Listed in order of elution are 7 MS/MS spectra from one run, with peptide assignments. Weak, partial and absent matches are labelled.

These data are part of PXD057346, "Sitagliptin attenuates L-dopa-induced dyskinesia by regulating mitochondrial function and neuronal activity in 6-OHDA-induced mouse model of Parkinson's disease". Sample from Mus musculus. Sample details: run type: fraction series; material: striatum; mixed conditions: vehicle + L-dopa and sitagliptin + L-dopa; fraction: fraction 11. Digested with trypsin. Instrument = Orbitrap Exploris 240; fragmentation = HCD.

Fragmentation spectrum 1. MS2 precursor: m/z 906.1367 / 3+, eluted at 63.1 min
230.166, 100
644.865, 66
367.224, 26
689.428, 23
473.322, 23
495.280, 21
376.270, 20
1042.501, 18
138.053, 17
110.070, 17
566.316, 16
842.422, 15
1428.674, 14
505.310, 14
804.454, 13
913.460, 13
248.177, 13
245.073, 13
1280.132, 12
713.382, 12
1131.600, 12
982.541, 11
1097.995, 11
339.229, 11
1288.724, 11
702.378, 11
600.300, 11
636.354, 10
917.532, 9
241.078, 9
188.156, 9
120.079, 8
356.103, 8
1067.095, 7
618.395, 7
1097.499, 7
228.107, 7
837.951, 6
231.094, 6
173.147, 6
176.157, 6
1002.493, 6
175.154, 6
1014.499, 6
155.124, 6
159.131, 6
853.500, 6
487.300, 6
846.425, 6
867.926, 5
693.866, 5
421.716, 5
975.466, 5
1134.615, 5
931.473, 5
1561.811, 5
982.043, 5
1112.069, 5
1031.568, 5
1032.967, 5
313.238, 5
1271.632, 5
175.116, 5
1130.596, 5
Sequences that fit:
1) [TMT6plex]-HQAFEAELSAN[Deamidated]QSRIDALEK[TMT6plex]: firm
PTMs: a TMT 6/10/11-plex tag on the N-terminus, deamidation on N11 and a TMT 6/10/11-plex tag on K20; Molecular formula: C112[13C]8H192N30[15N]2O39; Monoisotopic mass: 2715.4234 Da; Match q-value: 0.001; Observed mass: 2715.388 Da
Matched peaks: 376.270 -> y1 +K[TMT6plex] | 505.310 -> y2 +E | 618.395 -> y3 +L | 689.428 -> y4 +A | 804.454 -> y5 +D | 917.532 -> y6 +I | 1288.724 -> y9 +QSR | 644.865 -> y9²⁺ | 702.378 -> y10²⁺ +N[Deamidated] | 1561.811 -> y12 +SA | 837.951 -> y13²⁺ +L | 367.224 -> b1 +[TMT6plex]-H | 495.280 -> b2 +Q | 566.316 -> b3 +A | 713.382 -> b4 +F | 842.422 -> b5 +E | 421.716 -> b5²⁺ | 913.460 -> b6 +A | 1042.501 -> b7 +E | 1428.674 -> b11 | 487.300 -> y2-H2O | 636.354 -> y9-NH3²⁺ | 693.866 -> y10-NH3²⁺ | 339.229 -> a1 | 1014.499 -> a7 | 110.070 -> imm(H) | 120.079 -> imm(F) | 230.166 -> intact tag

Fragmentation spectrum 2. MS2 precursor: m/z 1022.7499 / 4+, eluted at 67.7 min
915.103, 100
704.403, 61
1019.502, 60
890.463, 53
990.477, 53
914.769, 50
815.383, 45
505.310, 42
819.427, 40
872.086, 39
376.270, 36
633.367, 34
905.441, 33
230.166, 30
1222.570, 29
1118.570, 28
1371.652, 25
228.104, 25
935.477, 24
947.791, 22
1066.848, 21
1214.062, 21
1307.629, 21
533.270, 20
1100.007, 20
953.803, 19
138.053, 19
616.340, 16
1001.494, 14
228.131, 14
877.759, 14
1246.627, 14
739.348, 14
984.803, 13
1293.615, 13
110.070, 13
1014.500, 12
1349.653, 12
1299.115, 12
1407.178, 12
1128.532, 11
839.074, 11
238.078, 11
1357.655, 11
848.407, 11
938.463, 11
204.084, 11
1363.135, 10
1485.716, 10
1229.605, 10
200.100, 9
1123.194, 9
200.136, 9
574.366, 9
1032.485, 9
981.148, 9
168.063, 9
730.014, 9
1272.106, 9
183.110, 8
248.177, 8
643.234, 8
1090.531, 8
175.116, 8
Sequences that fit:
1) [TMT6plex]-STDEQLEEQRRQEVEEVEVAQVQVEADAQEK[TMT6plex] selected as M+1: fair
2) [TMT6plex]-STDEQLEEQRRQEVEEVEVAQVQ[Deamidated]VEADAQEK[TMT6plex]: speculative
Observed mass: 4086.970 Da (M+1 peak)
Matched peaks, taking the likeliest candidate: 376.270 -> y1 +K[TMT6plex] | 505.310 -> y2 +E | 633.367 -> y3 +Q | 704.403 -> y4 +A | 819.427 -> y5 +D | 890.463 -> y6 +A | 1019.502 -> y7 +E | 1118.570 -> y8 +V | 1246.627 -> y9 +Q | 533.270 -> b3 +[TMT6plex]-STD | 1032.485 -> b7 | 739.348 -> b16³⁺ | 1222.570 -> b18²⁺ +VE | 815.383 -> b18³⁺ | 1272.106 -> b19²⁺ +V | 848.407 -> b19³⁺ | 1307.629 -> b20²⁺ +A | 872.086 -> b20³⁺ | 1371.652 -> b21²⁺ +Q | 914.769 -> b21³⁺ | 947.791 -> b22³⁺ +V | 990.477 -> b23³⁺ +Q | 1128.532 -> b27³⁺ | 616.340 -> y3-NH3 | 1001.494 -> y7-H2O | 1229.605 -> y9-NH3 | 1100.007 -> b16-NH3²⁺ | 1214.062 -> b18-NH3²⁺ | 1299.115 -> b20-NH3²⁺ | 1363.135 -> b21-NH3²⁺ | 200.100 -> int AQ | 200.136 -> int QV-CO | 228.131 -> int QV | 230.166 -> intact tag | 915.103 -> b21³⁺ iso1

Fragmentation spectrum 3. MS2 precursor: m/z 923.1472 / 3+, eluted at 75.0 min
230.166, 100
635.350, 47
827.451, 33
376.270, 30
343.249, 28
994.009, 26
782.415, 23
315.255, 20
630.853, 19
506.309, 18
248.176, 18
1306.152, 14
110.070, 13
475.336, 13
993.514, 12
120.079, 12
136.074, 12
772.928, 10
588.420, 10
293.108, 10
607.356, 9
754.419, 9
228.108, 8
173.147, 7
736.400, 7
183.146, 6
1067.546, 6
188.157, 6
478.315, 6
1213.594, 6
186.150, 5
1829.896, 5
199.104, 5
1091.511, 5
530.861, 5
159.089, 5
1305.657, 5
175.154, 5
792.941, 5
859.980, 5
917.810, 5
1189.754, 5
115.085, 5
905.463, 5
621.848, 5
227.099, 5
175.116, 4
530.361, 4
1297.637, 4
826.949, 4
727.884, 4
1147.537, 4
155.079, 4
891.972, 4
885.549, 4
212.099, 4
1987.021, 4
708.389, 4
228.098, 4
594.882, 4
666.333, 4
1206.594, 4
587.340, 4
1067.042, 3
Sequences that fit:
1) [TMT6plex]-IYEFPET[Dehydrated]DDEEENK[TMT6plex]LVK[TMT6plex]: speculative
2) [TMT6plex]-IYEFPETDD[Dehydrated]EEENK[TMT6plex]LVK[TMT6plex]: speculative
3) [TMT6plex]-IYEFPETD[Dehydrated]DEEENK[TMT6plex]LVK[TMT6plex]: speculative
4) [TMT6plex]-IYEFPETDDE[Dehydrated]EENK[TMT6plex]LVK[TMT6plex]: speculative
Observed mass: 2766.420 Da
Matched peaks, taking the likeliest candidate: 376.270 -> y1 +K[TMT6plex] | 475.336 -> y2 +V | 588.420 -> y3 +L | 530.361 -> y5²⁺ +NK[TMT6plex] | 594.882 -> y6²⁺ +E | 993.514 -> y13²⁺ | 1067.042 -> y14²⁺ +F | 343.249 -> b1 +[TMT6plex]-I | 506.309 -> b2 +Y | 635.350 -> b3 +E | 782.415 -> b4 +F | 315.255 -> a1 | 478.315 -> a2 | 607.356 -> a3 | 754.419 -> a4 | 120.079 -> imm(F) | 136.074 -> imm(Y) | 230.166 -> intact tag | 530.861 -> y5²⁺ iso1 | 994.009 -> y13²⁺ iso1 | 1067.546 -> y14²⁺ iso1

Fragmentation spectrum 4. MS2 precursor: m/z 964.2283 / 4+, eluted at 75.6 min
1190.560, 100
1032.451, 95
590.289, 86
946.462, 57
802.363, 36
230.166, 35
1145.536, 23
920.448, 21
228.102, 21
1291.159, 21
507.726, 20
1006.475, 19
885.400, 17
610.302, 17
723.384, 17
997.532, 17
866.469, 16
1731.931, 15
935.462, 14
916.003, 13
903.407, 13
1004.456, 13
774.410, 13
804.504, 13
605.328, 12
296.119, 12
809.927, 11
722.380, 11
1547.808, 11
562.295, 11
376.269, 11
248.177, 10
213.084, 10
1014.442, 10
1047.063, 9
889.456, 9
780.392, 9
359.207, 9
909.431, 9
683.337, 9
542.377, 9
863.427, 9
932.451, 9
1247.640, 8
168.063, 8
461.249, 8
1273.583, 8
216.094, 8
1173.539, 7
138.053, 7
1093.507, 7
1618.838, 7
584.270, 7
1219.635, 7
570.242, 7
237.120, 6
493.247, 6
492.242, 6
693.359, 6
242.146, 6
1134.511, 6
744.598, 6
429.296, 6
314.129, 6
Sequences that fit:
1) [TMT6plex]-GSSEPDTEIQSGGGTEVYVLAK[TMT6plex]PSPPEVS[Dehydrated]GPADR: tentative
2) [TMT6plex]-GSSEPDTEIQSGGGTEVYVLAK[TMT6plex]PSPPEVSGPAD[Dehydrated]R: speculative
Observed mass: 3852.884 Da
Matched peaks, taking the likeliest candidate: 584.270 -> y6 | 683.337 -> y7 +V | 909.431 -> y9 +PE | 1006.475 -> y10 +P | 1093.507 -> y11 +S | 1190.560 -> y12 +P | 1547.808 -> y13 +K[TMT6plex] | 774.410 -> y13²⁺ | 1618.838 -> y14 +A | 809.927 -> y14²⁺ | 1731.931 -> y15 +L | 866.469 -> y15²⁺ | 916.003 -> y16²⁺ +V | 997.532 -> y17²⁺ +Y | 1047.063 -> y18²⁺ +V | 1247.640 -> y23²⁺ | 1291.159 -> y24²⁺ +S | 461.249 -> b3 +[TMT6plex]-GSS | 590.289 -> b4 +E | 802.363 -> b6 +PD | 903.407 -> b7 +T | 1032.451 -> b8 +E | 1145.536 -> b9 +I | 1273.583 -> b10 +Q | 1173.539 -> y12-NH3 | 885.400 -> b7-H2O | 1014.442 -> b8-H2O | 562.295 -> a4 | 1004.456 -> a8 | 213.084 -> int PD | 216.094 -> int QS | 242.146 -> int IQ | 296.119 -> int SEP-H2O | 314.129 -> int SEP | 429.296 -> int AK[TMT6plex] | 542.377 -> int LAK[TMT6plex] | 230.166 -> intact tag

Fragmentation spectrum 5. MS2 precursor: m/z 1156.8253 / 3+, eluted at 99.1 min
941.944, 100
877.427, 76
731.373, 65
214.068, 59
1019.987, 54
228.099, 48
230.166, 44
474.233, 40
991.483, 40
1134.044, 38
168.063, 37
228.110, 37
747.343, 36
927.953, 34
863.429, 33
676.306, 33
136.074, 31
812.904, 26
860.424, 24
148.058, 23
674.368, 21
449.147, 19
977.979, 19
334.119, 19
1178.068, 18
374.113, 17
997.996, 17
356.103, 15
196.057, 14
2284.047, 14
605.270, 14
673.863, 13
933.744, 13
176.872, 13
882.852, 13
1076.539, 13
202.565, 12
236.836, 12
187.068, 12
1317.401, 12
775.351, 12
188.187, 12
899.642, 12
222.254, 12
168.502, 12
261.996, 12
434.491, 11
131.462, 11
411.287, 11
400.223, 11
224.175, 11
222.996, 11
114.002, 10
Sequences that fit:
1) [TMT6plex]-EDMAALEK[TMT6plex]DYEEVGIDSYEDEDEGEE selected as M+1: firm
PTMs: a TMT 6/10/11-plex tag on the N-terminus and a TMT 6/10/11-plex tag on K8; Molecular formula: C140[13C]8H221N29[15N]2O62S; Monoisotopic mass: 3466.5023 Da; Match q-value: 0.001; Observed mass: 3467.454 Da (M+1 peak)
Matched peaks: 148.058 -> y1 +E | 334.119 -> y3 +GE | 474.233 -> b2 +[TMT6plex]-ED | 605.270 -> b3 +M | 676.306 -> b4 +A | 747.343 -> b5 +A | 860.424 -> b6 +L | 673.863 -> b8²⁺ +EK[TMT6plex] | 731.373 -> b9²⁺ +D | 812.904 -> b10²⁺ +Y | 877.427 -> b11²⁺ +E | 941.944 -> b12²⁺ +E | 991.483 -> b13²⁺ +V | 1019.987 -> b14²⁺ +G | 1076.539 -> b15²⁺ +I | 1134.044 -> b16²⁺ +D | 187.068 -> int EG | 356.103 -> int EDE-H2O | 374.113 -> int EDE | 136.074 -> imm(Y) | 230.166 -> intact tag | 674.368 -> b8²⁺ iso1

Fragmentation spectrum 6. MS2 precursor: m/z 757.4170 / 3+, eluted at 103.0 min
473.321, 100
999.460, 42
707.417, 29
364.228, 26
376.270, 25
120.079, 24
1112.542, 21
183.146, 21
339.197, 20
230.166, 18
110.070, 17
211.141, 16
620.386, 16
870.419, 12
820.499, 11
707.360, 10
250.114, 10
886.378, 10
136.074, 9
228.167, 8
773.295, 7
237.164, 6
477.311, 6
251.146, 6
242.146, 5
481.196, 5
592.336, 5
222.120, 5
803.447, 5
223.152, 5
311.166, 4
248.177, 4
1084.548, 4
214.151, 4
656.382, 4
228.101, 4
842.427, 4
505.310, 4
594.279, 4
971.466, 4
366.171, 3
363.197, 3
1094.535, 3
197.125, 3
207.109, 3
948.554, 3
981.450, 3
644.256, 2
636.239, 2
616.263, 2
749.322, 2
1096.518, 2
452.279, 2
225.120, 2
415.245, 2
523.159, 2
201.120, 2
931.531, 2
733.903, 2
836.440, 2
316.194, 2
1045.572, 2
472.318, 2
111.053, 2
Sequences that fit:
1) ILHIDDYELPLQLSFPK[TMT6plex]: firm
PTMs: a TMT 6/10/11-plex tag on K17; Molecular formula: C105[13C]4H169N22[15N]O29; Monoisotopic mass: 2269.2561 Da; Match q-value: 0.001; Observed mass: 2269.229 Da
Matched peaks: 376.270 -> y1 +K[TMT6plex] | 473.321 -> y2 +P | 237.164 -> y2²⁺ | 620.386 -> y3 +F | 707.417 -> y4 +S | 820.499 -> y5 +L | 948.554 -> y6 +Q | 364.228 -> b3 +ILH | 477.311 -> b4 +I | 592.336 -> b5 +D | 707.360 -> b6 +D | 870.419 -> b7 +Y | 999.460 -> b8 +E | 1112.542 -> b9 +L | 931.531 -> y6-NH3 | 981.450 -> b8-H2O | 1094.535 -> b9-H2O | 842.427 -> a7 | 971.466 -> a8 | 1084.548 -> a9 | 183.146 -> int LP-CO | 201.120 -> int LS | 211.141 -> int LP | 214.151 -> int LQ-CO | 223.152 -> int LH-CO | 242.146 -> int LQ | 251.146 -> int LH | 339.197 -> int PLQ | 366.171 -> int HID | 452.279 -> int LPLQ | 481.196 -> int HIDD | 523.159 -> int DDYE | 110.070 -> imm(H) | 120.079 -> imm(F) | 136.074 -> imm(Y) | 230.166 -> intact tag

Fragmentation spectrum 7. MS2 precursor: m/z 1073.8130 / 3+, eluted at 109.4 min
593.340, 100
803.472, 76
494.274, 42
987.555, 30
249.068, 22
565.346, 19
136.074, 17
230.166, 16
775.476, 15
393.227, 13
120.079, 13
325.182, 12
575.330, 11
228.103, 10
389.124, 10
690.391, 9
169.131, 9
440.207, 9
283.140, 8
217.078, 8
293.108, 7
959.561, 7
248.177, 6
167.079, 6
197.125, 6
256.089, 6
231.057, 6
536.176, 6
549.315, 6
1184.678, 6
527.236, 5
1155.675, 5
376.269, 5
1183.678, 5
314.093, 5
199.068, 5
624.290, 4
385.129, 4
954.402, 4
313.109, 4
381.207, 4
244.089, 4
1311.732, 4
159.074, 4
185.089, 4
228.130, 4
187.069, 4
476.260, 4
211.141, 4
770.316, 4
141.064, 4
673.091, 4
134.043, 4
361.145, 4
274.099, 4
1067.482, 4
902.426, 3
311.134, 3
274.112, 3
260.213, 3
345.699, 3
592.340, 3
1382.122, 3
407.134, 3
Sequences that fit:
1) [TMT6plex]-YTVPLPSPVQDSENLSGESGSFYEGTDD: good
PTMs: a TMT 6/10/11-plex tag on the N-terminus; Molecular formula: C137[13C]4H208N31[15N]O54; Monoisotopic mass: 3218.4618 Da; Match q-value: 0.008; Observed mass: 3218.417 Da
Matched peaks: 134.043 -> y1 +D | 249.068 -> y2 +D | 407.134 -> y4 +GT | 536.176 -> y5 +E | 393.227 -> b1 +[TMT6plex]-Y | 494.274 -> b2 +T | 593.340 -> b3 +V | 690.391 -> b4 +P | 803.472 -> b5 +L | 987.555 -> b7 +PS | 1183.678 -> b9 +PV | 1311.732 -> b10 +Q | 231.057 -> y2-H2O | 389.124 -> y4-H2O | 476.260 -> b2-H2O | 575.330 -> b3-H2O | 565.346 -> a3 | 775.476 -> a5 | 959.561 -> a7 | 1155.675 -> a9 | 141.064 -> int GT-H2O | 159.074 -> int GT | 167.079 -> int PS-H2O | 169.131 -> int VP-CO | 185.089 -> int PS | 187.069 -> int GE | 197.125 -> int VP | 199.068 -> int SE-H2O | 211.141 -> int PL | 217.078 -> int SE | 228.130 -> int VQ | 244.089 -> int QD | 256.089 -> int SGE-H2O | 274.099 -> int SGE | 283.140 -> int FY-CO | 293.108 -> int YE | 311.134 -> int FY | 325.182 -> int PVQ | 381.207 -> int PSPV | 440.207 -> int PVQD | 527.236 -> int PVQDS | 624.290 -> int PSPVQD | 120.079 -> imm(F) | 136.074 -> imm(Y) | 230.166 -> intact tag | 1184.678 -> b9 iso1